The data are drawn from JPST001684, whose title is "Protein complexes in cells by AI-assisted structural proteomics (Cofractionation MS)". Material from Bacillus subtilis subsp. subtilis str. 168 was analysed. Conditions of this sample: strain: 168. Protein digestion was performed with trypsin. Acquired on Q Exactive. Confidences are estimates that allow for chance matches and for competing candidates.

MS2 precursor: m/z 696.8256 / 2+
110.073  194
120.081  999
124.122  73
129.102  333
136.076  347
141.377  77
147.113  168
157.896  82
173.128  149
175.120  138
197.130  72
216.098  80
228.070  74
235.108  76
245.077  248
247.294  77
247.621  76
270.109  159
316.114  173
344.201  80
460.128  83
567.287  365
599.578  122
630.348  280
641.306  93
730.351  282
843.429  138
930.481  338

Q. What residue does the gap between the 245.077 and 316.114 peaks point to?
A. gap=71.037; residue=alanine (A); residue mass=71.037

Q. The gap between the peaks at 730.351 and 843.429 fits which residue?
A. Here the gap is 113.078, a match for leucine or isoleucine (L/I) with its residue mass of 113.084.

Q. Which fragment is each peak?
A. y(1)+ at 175.120 | y(5)+ at 567.287 | y(6)+ at 730.351 | y(7)+ at 843.429 | b(2)+ at 245.077 | b(3)+ at 316.114 | int(FS) at 235.108 | immonium F at 120.081 | immonium Y at 136.076

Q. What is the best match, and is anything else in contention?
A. EDAFSLYGFSTR
Confidence: very high
Competing matches: none close

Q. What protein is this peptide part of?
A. Holliday junction branch migration complex subunit RuvA (ruvA, O05392), residues 52 to 63.

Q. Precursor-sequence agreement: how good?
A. m/z calculated: 696.8251. Resulting error: +0.6 ppm.

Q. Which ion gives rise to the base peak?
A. The peak at m/z 120.081 is immonium F: the immonium ion of phenylalanine.

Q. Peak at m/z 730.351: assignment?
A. mz=730.351; ion=y(6)+; description=the last 6 residues (YGFSTR), charge 1+